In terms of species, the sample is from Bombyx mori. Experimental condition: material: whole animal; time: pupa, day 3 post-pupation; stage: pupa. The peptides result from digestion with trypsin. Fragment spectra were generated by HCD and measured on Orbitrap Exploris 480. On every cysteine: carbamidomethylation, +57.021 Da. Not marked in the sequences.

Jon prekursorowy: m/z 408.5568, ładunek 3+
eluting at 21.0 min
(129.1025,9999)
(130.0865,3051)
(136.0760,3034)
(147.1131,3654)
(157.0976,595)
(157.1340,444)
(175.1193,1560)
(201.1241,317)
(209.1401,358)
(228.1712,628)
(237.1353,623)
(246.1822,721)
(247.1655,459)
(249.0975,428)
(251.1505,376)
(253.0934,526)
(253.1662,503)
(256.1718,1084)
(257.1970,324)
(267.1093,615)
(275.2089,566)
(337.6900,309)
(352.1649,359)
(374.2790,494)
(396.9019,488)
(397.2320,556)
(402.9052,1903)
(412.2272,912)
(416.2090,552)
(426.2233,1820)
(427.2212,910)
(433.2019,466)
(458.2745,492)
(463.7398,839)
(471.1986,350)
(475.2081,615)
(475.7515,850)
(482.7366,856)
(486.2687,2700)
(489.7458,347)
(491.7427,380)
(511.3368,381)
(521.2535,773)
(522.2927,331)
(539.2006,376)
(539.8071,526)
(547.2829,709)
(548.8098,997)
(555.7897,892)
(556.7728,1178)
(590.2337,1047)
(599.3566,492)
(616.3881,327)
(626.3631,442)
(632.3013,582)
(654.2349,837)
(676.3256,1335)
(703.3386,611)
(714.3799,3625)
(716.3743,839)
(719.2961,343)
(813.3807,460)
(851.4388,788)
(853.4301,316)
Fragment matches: 129.1025 -> y1-H2O, 147.1131 -> y1, 130.0865 -> y1-NH3, 427.2212 -> y7²⁺, 555.7897 -> y9²⁺, 482.7366 -> y8-H2O²⁺, 716.3743 -> y6, 246.1822 -> y2, 228.1712 -> y2-H2O, 416.2090 -> b7²⁺, 491.7427 -> y8²⁺, 471.1986 -> internal GHEF, 489.7458 -> b8²⁺, 522.2927 -> y4, 853.4301 -> y7
Possible sequences:
- LKEHGHEFVK: high
Explained intensity: 37%; Cleavages seen: 8 of 9; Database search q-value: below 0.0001; Residues the ladder does not order: G5-H6
Another precursor seems to contribute: LRSEIDHVKK (3+), giving 275.2089 -> y2, 374.2790 -> y3, 486.2687 -> b4, 511.3368 -> y4, 599.3566 -> b5, 626.3631 -> y5, 714.3799 -> b6, 851.4388 -> b7